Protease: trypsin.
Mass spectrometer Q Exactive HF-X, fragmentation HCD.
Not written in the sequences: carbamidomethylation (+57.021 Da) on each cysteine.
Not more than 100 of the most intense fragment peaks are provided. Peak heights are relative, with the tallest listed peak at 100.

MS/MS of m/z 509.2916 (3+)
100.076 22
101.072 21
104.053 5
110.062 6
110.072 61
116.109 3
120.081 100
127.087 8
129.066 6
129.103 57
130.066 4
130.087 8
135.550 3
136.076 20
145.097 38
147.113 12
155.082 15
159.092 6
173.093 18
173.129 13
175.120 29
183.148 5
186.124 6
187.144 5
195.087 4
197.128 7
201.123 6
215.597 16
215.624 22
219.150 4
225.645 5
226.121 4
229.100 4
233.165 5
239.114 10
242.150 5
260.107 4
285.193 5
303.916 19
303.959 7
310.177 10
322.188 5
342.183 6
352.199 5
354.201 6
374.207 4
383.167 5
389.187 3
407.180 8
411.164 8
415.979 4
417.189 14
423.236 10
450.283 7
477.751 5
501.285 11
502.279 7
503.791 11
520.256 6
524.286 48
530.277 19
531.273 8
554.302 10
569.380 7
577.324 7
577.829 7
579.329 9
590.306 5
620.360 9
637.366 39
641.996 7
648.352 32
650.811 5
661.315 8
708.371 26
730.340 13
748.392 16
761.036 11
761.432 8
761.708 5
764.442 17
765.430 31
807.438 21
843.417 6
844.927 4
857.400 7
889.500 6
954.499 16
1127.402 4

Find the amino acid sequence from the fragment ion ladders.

The precursor at m/z 509.2916 with charge 3+ has a neutral mass of 1524.853 Da.

y ladder as read from the C-terminus, with water plus a proton (19.018) as the base:
y1 175.120: +156.102 = R
y2 322.188: +147.068 = F
y3 423.236: +101.048 = T
y4 524.286: +101.050 = T
y5 637.366: +113.080 = L/I
y6 765.430: +128.064 = Q
From the final y ion to the whole peptide (MH+): 760.43 = an open gap

b ladder from the N-terminus, baseline proton = 1.007:
b(n) 501.285: +500.278 = an open gap
b(n) 648.352: +147.067 = F
b(n) 761.432: +113.080 = L/I
b(n) 889.500: +128.068 = Q

These singly charged ions give only part of the sequence: <gap 500.278>FLQLTTFR. L stands for leucine or isoleucine, which have the same mass.

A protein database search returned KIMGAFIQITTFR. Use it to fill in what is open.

Gap 500.278 -> KIMGA (500.278)
The whole peptide comes to 1524.849 Da, against 1524.853 measured.

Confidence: 99%
Fragment annotation: 101.072 Imm-Q; 104.053 Imm-M; 120.081 Imm-F; 175.120 y1; 215.624 b4++; 260.107 internal-MGA; 310.177 y5-H2O++; 322.188 y2; 374.207 y6-H2O++; 423.236 y3; 501.285 b5; 524.286 y4; 577.324 y10++; 577.829 y10++ 13C; 620.360 a6; 637.366 y5; 648.352 b6; 748.392 y6-NH3; 761.432 b7; 765.430 y6; 889.500 b8